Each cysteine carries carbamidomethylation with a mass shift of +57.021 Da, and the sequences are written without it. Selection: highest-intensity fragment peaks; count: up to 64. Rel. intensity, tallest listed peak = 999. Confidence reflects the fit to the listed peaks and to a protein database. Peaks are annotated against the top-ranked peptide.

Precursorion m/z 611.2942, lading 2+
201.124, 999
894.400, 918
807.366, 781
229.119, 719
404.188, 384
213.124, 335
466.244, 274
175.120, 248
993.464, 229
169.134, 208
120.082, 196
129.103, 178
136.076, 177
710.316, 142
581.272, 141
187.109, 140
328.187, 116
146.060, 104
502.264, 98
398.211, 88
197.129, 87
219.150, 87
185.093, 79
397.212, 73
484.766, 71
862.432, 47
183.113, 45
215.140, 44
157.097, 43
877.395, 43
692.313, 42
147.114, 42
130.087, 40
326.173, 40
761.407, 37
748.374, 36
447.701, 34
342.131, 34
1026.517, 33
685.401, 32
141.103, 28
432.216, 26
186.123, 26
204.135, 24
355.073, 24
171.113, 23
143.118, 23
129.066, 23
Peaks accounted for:
| m/z | ion |
|---|---|
| 175.120 | y(1) |
| 466.244 | y(3) |
| 581.272 | y(4) |
| 710.316 | y(5) |
| 807.366 | y(6) |
| 404.188 | y(6)(2+) |
| 894.400 | y(7) |
| 447.701 | y(7)(2+) |
| 993.464 | y(8) |
| 229.119 | b(2) |
| 328.187 | b(3) |
| 397.212 | b(4)-H2O |
| 201.124 | a(2) |
| 157.097 | internal SP-CO |
| 185.093 | internal SP |
| 187.109 | internal VS |
| 342.131 | internal PED |
| 136.076 | immonium Y |
ID: DLVSPEDYQR [very high, 99%]
Modifications: none | Elemental formula: C52H80N14O20 | Mass error: +5.3 ppm | Bonds covered: 7 of 9 | Observed mass: 1220.574 Da | Order not fixed by the main ion series: D1-L2, Y8-Q9

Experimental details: Sample origin: Arabidopsis thaliana. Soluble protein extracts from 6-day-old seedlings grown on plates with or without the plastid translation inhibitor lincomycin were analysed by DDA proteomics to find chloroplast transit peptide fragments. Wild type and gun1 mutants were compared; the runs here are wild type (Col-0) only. Sample details: strain: Col-0; genotype: wild type; material: seedlings (cotyledons); treatment: none (no lincomycin); time: 6 days after sowing; extract: soluble protein fraction. enzyme=trypsin. Instrument | Q Exactive.